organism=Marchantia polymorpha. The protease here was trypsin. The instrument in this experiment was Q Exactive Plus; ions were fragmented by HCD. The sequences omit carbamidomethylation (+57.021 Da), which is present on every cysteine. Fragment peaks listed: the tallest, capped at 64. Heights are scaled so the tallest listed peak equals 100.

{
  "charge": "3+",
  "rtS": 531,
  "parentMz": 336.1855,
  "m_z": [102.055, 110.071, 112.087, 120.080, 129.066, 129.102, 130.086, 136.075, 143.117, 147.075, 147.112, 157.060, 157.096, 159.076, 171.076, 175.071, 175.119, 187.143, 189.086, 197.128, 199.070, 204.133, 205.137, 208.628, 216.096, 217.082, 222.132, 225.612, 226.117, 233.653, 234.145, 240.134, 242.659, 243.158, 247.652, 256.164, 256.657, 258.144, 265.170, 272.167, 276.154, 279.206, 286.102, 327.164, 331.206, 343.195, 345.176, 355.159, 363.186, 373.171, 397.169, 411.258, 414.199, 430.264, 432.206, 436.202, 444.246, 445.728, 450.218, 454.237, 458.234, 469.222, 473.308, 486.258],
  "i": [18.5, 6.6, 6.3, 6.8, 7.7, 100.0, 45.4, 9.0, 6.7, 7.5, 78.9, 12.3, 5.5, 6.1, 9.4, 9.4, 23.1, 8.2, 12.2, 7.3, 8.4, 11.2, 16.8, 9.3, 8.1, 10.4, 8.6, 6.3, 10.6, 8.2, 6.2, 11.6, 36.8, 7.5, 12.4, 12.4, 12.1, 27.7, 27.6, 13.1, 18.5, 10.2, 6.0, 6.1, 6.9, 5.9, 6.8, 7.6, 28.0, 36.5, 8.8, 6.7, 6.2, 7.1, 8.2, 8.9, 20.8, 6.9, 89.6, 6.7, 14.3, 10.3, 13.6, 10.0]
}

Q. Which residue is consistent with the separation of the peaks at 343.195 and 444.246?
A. The gap amounts to 101.051; the matching residue is threonine (T) at residue mass 101.048.

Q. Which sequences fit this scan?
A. VKDTLSSEK - 99%

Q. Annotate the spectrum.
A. 147.112 y1; 276.154 y2; 363.186 y3; 450.218 y4; 225.612 y4(2+); 454.237 y8(2+); 343.195 b3; 444.246 b4; 129.102 y1-H2O; 130.086 y1-NH3; 258.144 y2-H2O; 345.176 y3-H2O; 432.206 y4-H2O; 445.728 y8-NH3(2+); 102.055 immonium E

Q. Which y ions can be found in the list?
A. y1, y2, y3, y4 and y8.

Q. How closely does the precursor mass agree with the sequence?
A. Theory gives m/z 336.1854; the error is then +0.4 ppm.